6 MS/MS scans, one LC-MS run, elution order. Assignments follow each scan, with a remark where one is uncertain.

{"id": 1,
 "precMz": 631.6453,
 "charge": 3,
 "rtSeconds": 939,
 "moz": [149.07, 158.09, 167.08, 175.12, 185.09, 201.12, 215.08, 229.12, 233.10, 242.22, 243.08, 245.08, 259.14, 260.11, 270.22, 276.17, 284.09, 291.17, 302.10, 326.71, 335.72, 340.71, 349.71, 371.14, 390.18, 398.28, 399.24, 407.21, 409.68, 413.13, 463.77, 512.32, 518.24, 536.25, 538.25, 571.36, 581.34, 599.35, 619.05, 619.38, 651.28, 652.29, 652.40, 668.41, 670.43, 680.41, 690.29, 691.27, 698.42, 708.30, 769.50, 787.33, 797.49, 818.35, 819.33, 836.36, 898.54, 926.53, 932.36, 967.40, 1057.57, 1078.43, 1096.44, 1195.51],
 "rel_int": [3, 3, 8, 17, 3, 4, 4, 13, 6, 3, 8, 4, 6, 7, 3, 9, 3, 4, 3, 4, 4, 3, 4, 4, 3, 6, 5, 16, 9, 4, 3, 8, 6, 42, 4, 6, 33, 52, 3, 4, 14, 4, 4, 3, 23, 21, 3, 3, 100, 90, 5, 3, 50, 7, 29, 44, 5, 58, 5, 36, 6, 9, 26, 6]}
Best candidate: K[+28.0313]IQGGSVVEMQGDEMTR
Reliability: 85%
Lower-ranked matches: n/a
Modified residues: dimethylation on K1; Molecular formula: C77H133N23O28S2; Matched intensity: 93%; Source protein: Isocitrate dehydrogenase [NADP] cytoplasmic (Idh1, O88844); Taxon: Mus musculus; Measured neutral mass: 1891.914 Da
Identified fragments: y1 175.12 | y2 276.17 | y3 407.21 | y4 536.25 | y5 651.28 | y6 708.30 | y7 836.36 | y8 967.40 | y9 1096.44 | y10 1195.51 | b2 270.22 | b3 398.28 | b5 512.32 | b6 599.35 | b7 698.42 | b7^2+ 349.71 | b8 797.49 | b8^2+ 399.24 | b9 926.53 | b9^2+ 463.77 | b10 1057.57 | y1-NH3 158.09 | y2-NH3 259.14 | y3-NH3 390.18 | y4-H2O 518.24 | y6-H2O 690.29 | y6-NH3 691.27 | y7-H2O 818.35 | y7-NH3 819.33 | y7-H2O^2+ 409.68 | y9-H2O 1078.43 | b6-H2O 581.34 | b6-H2O^2+ 291.17 | b7-H2O 680.41 | b7-H2O^2+ 340.71 | a2 242.22 | a6 571.36 | a7 670.43 | a8 769.50 | a9 898.54 | int. VE-CO 201.12 | int. MT-H2O 215.08 | int. VE 229.12 | int. MT 233.10 | int. DE 245.08 | int. MQ 260.11 | int. GDE-H2O 284.09 | int. GDE 302.10

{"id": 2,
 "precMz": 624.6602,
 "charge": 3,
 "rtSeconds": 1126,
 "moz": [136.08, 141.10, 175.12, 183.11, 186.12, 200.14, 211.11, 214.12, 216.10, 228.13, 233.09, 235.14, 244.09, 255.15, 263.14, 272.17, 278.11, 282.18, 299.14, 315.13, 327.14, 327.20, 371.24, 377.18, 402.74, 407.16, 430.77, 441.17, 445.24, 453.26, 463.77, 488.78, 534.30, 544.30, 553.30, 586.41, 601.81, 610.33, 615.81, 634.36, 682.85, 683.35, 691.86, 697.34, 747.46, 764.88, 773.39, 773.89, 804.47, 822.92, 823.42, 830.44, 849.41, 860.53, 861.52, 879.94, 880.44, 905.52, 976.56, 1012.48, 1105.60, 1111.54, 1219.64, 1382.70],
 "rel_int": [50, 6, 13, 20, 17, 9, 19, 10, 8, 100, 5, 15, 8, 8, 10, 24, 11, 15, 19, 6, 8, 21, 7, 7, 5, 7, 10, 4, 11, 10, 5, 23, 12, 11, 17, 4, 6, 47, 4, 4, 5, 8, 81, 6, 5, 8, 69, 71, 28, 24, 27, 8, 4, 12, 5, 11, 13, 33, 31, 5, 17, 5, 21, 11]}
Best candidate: INVYYNEATGGK[+28.0313]YVPR
Reliability: 85%
Lower-ranked matches: n/a
Modified residues: dimethylation on K12; Molecular formula: C86H130N22O25; Matched intensity: 88%; Source protein: Tubulin beta-4B chain (Tubb4b, P68372); Taxon: Mus musculus; Measured neutral mass: 1870.959 Da
Identified fragments: y1 175.12 | y2 272.17 | y3 371.24 | y3^2+ 186.12 | y4 534.30 | y6 747.46 | y7 804.47 | y7^2+ 402.74 | y8 905.52 | y8^2+ 453.26 | y9 976.56 | y9^2+ 488.78 | y10 1105.60 | y10^2+ 553.30 | y11 1219.64 | y11^2+ 610.33 | y12 1382.70 | y12^2+ 691.86 | y13^2+ 773.39 | y14^2+ 822.92 | y15^2+ 879.94 | b2 228.13 | b3 327.20 | y2-NH3 255.15 | y10-H2O^2+ 544.30 | y11-NH3^2+ 601.81 | y12-H2O^2+ 682.85 | y12-NH3^2+ 683.35 | y13-NH3^2+ 764.88 | b2-NH3 211.11 | a2 200.14 | int. NV 214.12 | int. TGG 216.10 | int. VY-CO 235.14 | int. NE 244.09 | int. VY 263.14 | int. YN 278.11 | int. YY-CO 299.14 | int. NEA 315.13 | int. YY 327.14 | int. NVY 377.18 | int. YNE 407.16 | int. YYN 441.17 | immonium Y 136.08 | y13^2+ iso1 773.89 | y14^2+ iso1 823.42 | y15^2+ iso1 880.44

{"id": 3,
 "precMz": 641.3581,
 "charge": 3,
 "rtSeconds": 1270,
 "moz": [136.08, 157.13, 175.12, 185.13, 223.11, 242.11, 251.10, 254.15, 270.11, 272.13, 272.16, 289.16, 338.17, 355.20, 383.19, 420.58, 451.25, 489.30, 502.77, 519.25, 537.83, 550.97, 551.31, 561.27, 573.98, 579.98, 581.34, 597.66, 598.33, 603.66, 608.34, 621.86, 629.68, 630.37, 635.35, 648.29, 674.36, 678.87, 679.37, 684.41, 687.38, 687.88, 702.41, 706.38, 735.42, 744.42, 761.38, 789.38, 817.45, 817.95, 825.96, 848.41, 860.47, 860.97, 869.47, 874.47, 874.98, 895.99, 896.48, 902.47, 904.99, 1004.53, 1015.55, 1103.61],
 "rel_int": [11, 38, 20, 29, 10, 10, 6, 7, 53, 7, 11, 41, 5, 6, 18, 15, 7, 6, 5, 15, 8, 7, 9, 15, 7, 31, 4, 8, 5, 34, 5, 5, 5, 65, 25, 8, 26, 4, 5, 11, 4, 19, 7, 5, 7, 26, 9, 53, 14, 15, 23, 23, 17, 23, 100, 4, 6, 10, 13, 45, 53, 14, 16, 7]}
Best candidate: LASYLDK[+28.0313]VK[+28.0313]SLETENR
Reliability: 90%
Lower-ranked matches: n/a
Modified residues: dimethylation on K7 and dimethylation on K9; Molecular formula: C85H144N22O28; Matched intensity: 71%; Source protein: Keratin, type I cytoskeletal 18 (Krt18, P05784); Taxon: Mus musculus; Measured neutral mass: 1921.052 Da
Identified fragments: y1 175.12 | y2 289.16 | y4 519.25 | y5 648.29 | y6 761.38 | y7 848.41 | y8 1004.53 | y8^2+ 502.77 | y9 1103.61 | y10^2+ 630.37 | y11^2+ 687.88 | y12^2+ 744.42 | y13^2+ 825.96 | y13^3+ 550.97 | y14^2+ 869.47 | y14^3+ 579.98 | y15^2+ 904.99 | y15^3+ 603.66 | b2 185.13 | b3 272.16 | b9^2+ 537.83 | b12^2+ 702.41 | b14^2+ 817.45 | b15^2+ 874.47 | y2-NH3 272.13 | y10-NH3^2+ 621.86 | y11-H2O^2+ 678.87 | y11-NH3^2+ 679.37 | y12-H2O^2+ 735.42 | y14-H2O^2+ 860.47 | y15-H2O^2+ 895.99 | y15-NH3^2+ 896.48 | b3-H2O 254.15 | b8-NH3^2+ 451.25 | a2 157.13 | precursor-H2O^3+ 635.35 | int. SY-CO 223.11 | int. SY 251.10 | immonium Y 136.08 | y13^3+ iso1 551.31 | b14^2+ iso1 817.95 | y14-H2O^2+ iso1 860.97 | b15^2+ iso1 874.98

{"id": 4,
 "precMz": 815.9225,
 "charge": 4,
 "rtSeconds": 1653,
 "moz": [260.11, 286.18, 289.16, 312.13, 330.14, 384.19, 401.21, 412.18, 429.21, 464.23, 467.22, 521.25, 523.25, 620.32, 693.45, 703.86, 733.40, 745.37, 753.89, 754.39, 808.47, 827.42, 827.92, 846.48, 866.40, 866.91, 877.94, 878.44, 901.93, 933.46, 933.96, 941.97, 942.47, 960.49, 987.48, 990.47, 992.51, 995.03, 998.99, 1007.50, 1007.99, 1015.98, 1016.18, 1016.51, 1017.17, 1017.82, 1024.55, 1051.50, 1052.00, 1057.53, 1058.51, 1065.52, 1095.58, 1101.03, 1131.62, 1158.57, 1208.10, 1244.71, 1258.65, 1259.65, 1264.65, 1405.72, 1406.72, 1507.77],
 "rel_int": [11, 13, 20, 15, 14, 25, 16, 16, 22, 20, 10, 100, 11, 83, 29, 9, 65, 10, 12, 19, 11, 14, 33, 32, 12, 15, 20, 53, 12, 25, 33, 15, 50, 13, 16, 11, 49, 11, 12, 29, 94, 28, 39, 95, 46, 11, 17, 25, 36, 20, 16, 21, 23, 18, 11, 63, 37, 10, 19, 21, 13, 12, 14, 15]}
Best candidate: TIAPC[+57.0215]QK[+28.0313]AMQDAEVSK[+28.0313]SDIGEVILVGGMTR
Reliability: 35%
Lower-ranked matches: n/a
Measured neutral mass: 3259.661 Da
Identified fragments: y4 464.23 | y5 521.25 | y6 620.32 | y7 733.40 | y8 846.48 | y11 1131.62 | y12 1244.71 | y19^2+ 995.03 | y27^3+ 992.51 | y28^3+ 1016.18 | b3 286.18 | b21^2+ 1158.57 | b22^2+ 1208.10 | b23^2+ 1264.65 | b17-H2O^2+ 942.47 | y28^3+ iso1 1016.51

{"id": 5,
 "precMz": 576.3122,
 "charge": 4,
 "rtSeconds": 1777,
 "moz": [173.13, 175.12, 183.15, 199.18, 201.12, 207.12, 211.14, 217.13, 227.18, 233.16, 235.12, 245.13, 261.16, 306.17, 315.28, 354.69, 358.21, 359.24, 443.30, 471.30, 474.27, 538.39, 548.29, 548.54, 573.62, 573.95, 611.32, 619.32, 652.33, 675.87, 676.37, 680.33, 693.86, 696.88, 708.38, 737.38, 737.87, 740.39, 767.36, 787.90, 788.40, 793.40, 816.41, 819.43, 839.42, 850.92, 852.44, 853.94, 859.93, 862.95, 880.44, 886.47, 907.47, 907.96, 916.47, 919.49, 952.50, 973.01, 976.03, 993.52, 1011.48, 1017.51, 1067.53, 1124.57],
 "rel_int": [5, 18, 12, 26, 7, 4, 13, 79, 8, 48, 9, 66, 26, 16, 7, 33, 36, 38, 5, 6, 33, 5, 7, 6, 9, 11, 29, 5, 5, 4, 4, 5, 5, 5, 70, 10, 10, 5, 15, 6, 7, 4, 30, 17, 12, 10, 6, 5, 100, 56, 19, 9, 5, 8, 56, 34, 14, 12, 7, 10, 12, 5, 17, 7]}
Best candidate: IPFLLSGTSYK[+28.0313]DLMPHDLAR
Reliability: 85%
Lower-ranked matches: n/a
Modified residues: dimethylation on K11; Molecular formula: C106H168N26O29S; Matched intensity: 77%; Source protein: Trifunctional enzyme subunit beta, mitochondrial (Hadhb, Q99JY0); Taxon: Mus musculus; Measured neutral mass: 2301.220 Da
Identified fragments: y1 175.12 | y3 359.24 | y4 474.27 | y5 611.32 | y5^2+ 306.17 | y6 708.38 | y6^2+ 354.69 | y7 839.42 | y8 952.50 | y9 1067.53 | y11^2+ 693.86 | y12^2+ 737.38 | y13^2+ 787.90 | y14^2+ 816.41 | y15^2+ 859.93 | y15^3+ 573.62 | y16^2+ 916.47 | y17^2+ 973.01 | b2 211.14 | b3 358.21 | b4 471.30 | b12^2+ 675.87 | y15-H2O^2+ 850.92 | y16-H2O^2+ 907.47 | y16-NH3^2+ 907.96 | a2 183.15 | int. LS-CO 173.13 | int. LL-CO 199.18 | int. LS 201.12 | int. PH-CO 207.12 | int. PF-CO 217.13 | int. LL 227.18 | int. FL-CO 233.16 | int. PH 235.12 | int. PF 245.13 | int. FL 261.16 | y15^3+ iso1 573.95 | b12^2+ iso1 676.37 | y13^2+ iso1 788.40

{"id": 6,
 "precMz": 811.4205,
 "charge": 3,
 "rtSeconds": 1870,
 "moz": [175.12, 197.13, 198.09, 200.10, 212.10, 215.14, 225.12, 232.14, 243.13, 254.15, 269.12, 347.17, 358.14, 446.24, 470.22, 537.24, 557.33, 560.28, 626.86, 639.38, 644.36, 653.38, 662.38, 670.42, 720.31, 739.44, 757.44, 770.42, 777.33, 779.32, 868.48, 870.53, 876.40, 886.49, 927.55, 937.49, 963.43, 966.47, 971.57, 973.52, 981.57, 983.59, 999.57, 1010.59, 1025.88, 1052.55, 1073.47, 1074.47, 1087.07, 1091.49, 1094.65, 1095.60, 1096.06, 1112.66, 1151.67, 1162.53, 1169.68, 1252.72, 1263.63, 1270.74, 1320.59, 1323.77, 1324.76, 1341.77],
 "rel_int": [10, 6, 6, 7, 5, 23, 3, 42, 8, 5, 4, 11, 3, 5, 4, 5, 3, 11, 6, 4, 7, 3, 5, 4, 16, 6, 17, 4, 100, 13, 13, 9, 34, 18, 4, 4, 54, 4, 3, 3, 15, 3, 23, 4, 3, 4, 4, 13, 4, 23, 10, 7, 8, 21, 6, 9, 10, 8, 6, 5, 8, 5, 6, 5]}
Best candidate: ELSGTIK[+28.0313]EILGTAQSVGC[+57.0215]NVDGR
Reliability: 80%
Lower-ranked matches: ELSGTK[+28.0313]IEILGTAQSVGC[+57.0215]NVDGR 5%
Measured neutral mass: 2431.240 Da
Identified fragments, taking the likeliest candidate: y1 175.12 | y2 232.14 | y3 347.17 | y4 446.24 | y5 560.28 | y6 720.31 | y7 777.33 | y8 876.40 | y9 963.43 | y10 1091.49 | y11 1162.53 | y13 1320.59 | b2 243.13 | b7 757.44 | b8 886.49 | b9 999.57 | b10 1112.66 | b11 1169.68 | b12 1270.74 | b13 1341.77 | y10-H2O 1073.47 | y10-NH3 1074.47 | y10-H2O^2+ 537.24 | b2-H2O 225.12 | b5-H2O 470.22 | b7-H2O 739.44 | b8-H2O 868.48 | b9-H2O 981.57 | b10-H2O 1094.65 | b11-H2O 1151.67 | b12-H2O 1252.72 | b12-H2O^2+ 626.86 | b13-H2O^2+ 662.38 | a2 215.14 | a9 971.57 | int. AQ 200.10

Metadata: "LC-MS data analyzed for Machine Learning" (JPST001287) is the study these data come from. The sample under study is from Mus musculus. Method study using machine learning to classify true peptide chromatographic peaks versus noise in LC-MS/MS data. Tryptic digests of a single mouse liver were analysed unlabelled for algorithm training and evaluation, and as a 1:1 mixture of light and heavy dimethyl-labelled peptides for a quantitative test. Sample details: strain: C57BL/6; material: liver; health: healthy adult male; extract: tryptic and Lys-C peptides; mix: light and heavy dimethyl-labelled liver digest 1:1. Digestion: trypsin. The instrument in this experiment was Q Exactive.